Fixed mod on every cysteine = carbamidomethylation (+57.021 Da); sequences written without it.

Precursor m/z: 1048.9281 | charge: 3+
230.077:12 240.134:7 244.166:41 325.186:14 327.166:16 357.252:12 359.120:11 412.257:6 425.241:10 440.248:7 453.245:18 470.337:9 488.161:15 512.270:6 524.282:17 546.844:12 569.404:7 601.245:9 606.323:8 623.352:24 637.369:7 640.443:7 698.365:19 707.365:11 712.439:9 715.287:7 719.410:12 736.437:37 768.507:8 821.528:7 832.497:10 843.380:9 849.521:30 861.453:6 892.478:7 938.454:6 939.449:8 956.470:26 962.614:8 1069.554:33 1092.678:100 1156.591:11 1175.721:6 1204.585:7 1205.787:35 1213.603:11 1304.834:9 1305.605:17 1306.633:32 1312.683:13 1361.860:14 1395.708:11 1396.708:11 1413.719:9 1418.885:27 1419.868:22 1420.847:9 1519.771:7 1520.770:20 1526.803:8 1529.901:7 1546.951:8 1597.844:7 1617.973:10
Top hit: NDEELNKLLSGVTIAQGGVLPNIQAVLLPK at M+1 (probable, 90%)
Calculated monoisotopic mass: 3142.7602 Da
Intensity explained: 64%
Bonds covered: 24 of 29
Measured neutral mass: 3143.762 Da (M+1 peak)
Order not shown by the fragments: N1-D2, V19-L20, P21-I23, P29-K30
Matched peaks: 1092.678 = y10, 244.166 = y2, 1069.554 = b9, 1418.885 = y14, 956.470 = b8, 623.352 = int PNIQAV, 698.365 = b13-H2O(2+), 453.245 = int PNIQ, 524.282 = int PNIQA, 488.161 = b4, 1361.860 = y13, 325.186 = int LPN, 1312.683 = b12, 230.077 = b2, 357.252 = y3, 546.844 = y10(2+), 1396.708 = b13-NH3, 1395.708 = b13-H2O, 1213.603 = b11, 1156.591 = b10, 707.365 = b13(2+), 359.120 = b3, 1617.973 = y16, 470.337 = y4, 843.380 = b7, 601.245 = b5, 1304.834 = y12, 1413.719 = b13, 768.507 = y7, 939.449 = b8-NH3, 1526.803 = b14, 1546.951 = y15, 715.287 = b6, 640.443 = y6, 1597.844 = b15, 1529.901 = y15-NH3, 569.404 = y5, 938.454 = b8-H2O, 412.257 = int IQAV

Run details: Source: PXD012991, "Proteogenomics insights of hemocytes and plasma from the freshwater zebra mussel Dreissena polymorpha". Derived from Dreissena polymorpha. Cleaved with trypsin. Acquisition instrument: Q Exactive.